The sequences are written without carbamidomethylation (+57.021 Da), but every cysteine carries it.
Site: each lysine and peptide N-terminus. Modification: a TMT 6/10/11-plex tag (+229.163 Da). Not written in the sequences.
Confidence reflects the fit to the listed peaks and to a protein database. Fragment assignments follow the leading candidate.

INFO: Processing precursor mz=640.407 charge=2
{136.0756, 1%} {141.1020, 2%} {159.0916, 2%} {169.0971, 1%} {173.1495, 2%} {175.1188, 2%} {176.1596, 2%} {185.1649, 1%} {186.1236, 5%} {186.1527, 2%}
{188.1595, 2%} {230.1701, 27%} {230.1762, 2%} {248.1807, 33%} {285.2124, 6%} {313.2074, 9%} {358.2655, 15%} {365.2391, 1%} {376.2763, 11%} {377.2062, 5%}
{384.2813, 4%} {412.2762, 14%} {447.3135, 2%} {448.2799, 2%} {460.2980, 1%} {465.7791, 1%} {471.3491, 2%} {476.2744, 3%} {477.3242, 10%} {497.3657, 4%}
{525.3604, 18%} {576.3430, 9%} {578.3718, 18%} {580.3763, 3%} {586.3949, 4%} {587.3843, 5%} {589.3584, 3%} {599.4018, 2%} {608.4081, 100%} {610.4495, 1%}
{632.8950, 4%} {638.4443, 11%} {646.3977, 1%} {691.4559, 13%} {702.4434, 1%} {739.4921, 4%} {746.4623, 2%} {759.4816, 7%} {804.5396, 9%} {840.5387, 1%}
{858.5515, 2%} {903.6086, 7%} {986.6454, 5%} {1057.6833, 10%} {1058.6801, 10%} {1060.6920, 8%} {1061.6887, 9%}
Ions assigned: y1 = 376.2763 | y2 = 477.3242 | y3 = 578.3718 | y4 = 691.4559 | y5 = 804.5396 | y6 = 903.6086 | b1 = 377.2062 | b2 = 476.2744 | b3 = 589.3584 | b4 = 702.4434 | y1-H2O = 358.2655 | y2-NH3 = 460.2980 | b2-CH4SO = 412.2762 | b3-CH4SO = 525.3604 | b4-CH4SO = 638.4443 | b5-CH4SO = 739.4921 | b6-CH4SO = 840.5387 | a2 = 448.2799 | prec-CH4SO++ = 608.4081 | cleaved tag = 230.1701
Candidates: {"M(ox)VLITTK": "85%", "M(ox)VIITTK": "10%"}
The sequence fits with Ile and with Leu.
Modifications: oxidation on M1
Formula: C52[13C]8H108N10[15N]2O15S
Calculated mass: 1278.7987 Da
Stretches of unproven order: none

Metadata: Sample from Rattus norvegicus. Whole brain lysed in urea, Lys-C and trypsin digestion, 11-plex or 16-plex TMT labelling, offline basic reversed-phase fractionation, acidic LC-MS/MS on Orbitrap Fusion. The sample: material: whole brain. Cleavage enzyme: trypsin. Instrument: Orbitrap Fusion (fragmentation by HCD).